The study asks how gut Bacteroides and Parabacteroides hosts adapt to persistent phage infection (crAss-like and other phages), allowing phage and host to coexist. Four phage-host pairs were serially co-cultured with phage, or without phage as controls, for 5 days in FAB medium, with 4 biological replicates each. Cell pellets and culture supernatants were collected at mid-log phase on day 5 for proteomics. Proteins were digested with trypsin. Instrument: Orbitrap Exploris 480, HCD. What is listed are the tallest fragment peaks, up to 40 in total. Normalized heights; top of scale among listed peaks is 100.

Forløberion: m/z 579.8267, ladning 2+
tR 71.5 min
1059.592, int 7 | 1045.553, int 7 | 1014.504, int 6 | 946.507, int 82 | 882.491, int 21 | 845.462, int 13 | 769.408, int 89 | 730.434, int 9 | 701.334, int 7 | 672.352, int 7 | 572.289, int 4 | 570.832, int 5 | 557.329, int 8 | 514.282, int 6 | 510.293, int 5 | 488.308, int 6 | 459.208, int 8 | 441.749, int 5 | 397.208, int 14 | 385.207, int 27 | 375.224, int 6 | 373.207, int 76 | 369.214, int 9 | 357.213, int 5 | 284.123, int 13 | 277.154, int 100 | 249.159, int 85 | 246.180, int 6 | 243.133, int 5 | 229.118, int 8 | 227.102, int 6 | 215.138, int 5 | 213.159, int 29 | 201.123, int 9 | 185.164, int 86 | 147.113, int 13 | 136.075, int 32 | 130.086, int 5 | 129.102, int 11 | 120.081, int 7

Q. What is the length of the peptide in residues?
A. It contains 10 residues.

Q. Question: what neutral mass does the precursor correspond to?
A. Using (m/z − 1.00728) × 2, the mass is 1157.639 Da.

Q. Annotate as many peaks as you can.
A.
| m/z | ion |
|---|---|
| 147.11 | y1 |
| 373.21 | y3 |
| 557.33 | y5 |
| 672.35 | y6 |
| 769.41 | y7 |
| 385.21 | y7 2+ |
| 882.49 | y8 |
| 441.75 | y8 2+ |
| 1045.55 | y9 |
| 277.15 | b2 |
| 129.10 | y1-H2O |
| 130.09 | y1-NH3 |
| 249.16 | a2 |
| 227.10 | int. PE |
| 284.12 | int. PDA |
| 397.21 | int. IPDA |
| 136.08 | immonium Y |

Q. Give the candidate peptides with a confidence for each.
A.
1) IYIPDAIPEK	high, 99%
Looks chimeric with: VITDELIEVK (2+), giving b2 213.16, y2 246.18, y3 375.22, y4 488.31, y6 730.43, y7 845.46, y8 946.51, y9 1059.59